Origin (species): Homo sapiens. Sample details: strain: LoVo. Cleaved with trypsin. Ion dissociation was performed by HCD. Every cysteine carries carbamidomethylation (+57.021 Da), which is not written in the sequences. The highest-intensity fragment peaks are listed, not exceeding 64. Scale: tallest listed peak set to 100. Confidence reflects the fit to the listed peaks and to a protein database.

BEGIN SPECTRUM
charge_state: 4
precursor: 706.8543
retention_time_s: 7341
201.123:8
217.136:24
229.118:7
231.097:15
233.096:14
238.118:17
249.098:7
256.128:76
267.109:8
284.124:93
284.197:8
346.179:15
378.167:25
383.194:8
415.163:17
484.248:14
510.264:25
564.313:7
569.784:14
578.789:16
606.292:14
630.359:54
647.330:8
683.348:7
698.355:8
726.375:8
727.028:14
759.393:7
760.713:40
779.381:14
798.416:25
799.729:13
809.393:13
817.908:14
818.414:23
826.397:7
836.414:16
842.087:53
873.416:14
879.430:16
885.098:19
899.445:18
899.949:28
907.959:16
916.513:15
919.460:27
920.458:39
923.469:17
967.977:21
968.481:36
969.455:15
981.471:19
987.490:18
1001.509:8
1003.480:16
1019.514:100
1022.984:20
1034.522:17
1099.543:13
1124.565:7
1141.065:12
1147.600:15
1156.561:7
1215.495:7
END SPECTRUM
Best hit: [Carbamyl]-KEMITMLHYDLLHHPYEPSGNKK
Estimated confidence: 0.99
Mods: carbamylation on the N-terminus
Chemical formula: C126H194N34O36S2
Bond coverage: 14 of 22
Protein: Cell division cycle 5-like protein (CDC5L, Q99459)
Residues: 577-599
Organism: Homo sapiens
Observed mass: 2823.388 Da
Matched peaks:
201.123: internal DL-CO
229.118: internal DL
233.096: internal TM
284.124: b2-NH3+
346.179: internal MIT
415.163: b3-NH3+
484.248: internal PSGNK
510.264: y9++
569.784: y10-H2O++
578.789: y10++
630.359: y6+
647.330: y11++
683.348: y17+++
727.028: y18+++
759.393: y7+
760.713: y19+++
798.416: y20+++
809.393: y14-NH3++
817.908: y14++
818.414: y14++ M+1
826.397: b13-NH3++
842.087: y21+++
873.416: b7-NH3+
885.098: y22+++
899.445: y15++
899.949: y15++ M+1
967.977: y16++
968.481: y16++ M+1
1001.509: y9-H2O+
1019.514: y9+
1156.561: y10+